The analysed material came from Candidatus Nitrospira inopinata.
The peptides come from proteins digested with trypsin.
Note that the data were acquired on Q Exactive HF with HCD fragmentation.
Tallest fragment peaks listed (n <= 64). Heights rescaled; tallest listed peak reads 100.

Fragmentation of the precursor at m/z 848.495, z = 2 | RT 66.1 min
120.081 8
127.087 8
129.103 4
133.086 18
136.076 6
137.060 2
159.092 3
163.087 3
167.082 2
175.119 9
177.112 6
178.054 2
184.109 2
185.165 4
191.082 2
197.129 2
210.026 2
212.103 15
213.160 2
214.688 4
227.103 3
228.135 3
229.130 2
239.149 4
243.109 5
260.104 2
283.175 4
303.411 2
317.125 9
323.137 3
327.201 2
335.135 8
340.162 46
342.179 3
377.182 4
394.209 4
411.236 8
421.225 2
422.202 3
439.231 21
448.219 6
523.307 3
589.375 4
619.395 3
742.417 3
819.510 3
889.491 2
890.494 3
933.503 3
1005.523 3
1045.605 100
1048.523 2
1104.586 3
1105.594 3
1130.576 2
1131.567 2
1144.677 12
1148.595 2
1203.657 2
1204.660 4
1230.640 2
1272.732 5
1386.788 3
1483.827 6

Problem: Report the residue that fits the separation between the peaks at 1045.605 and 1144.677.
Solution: The residue mass of valine (V) is 99.068, which matches the gap of 99.072.

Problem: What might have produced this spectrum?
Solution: LVPNQVPETVFALLR
Reliability: 0.99

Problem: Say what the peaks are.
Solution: 175.119 -> y1; 619.395 -> y5; 819.510 -> y7; 1045.605 -> y9; 523.307 -> y9(2+); 1144.677 -> y10; 1272.732 -> y11; 1386.788 -> y12; 1483.827 -> y13; 742.417 -> y13(2+); 213.160 -> b2; 185.165 -> a2; 340.162 -> internal PNQ; 342.179 -> internal NQV; 439.231 -> internal VPNQ; 120.081 -> imm F

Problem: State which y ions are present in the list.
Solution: y1, y5, y7, y9, y10, y11, y12 and y13.

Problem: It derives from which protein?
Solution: Putative Peptidase M20 (NITINOP_1510, A0A0S4KR64), residues 329 to 343.

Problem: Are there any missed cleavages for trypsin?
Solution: The peptide contains none.

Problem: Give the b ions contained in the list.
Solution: b2.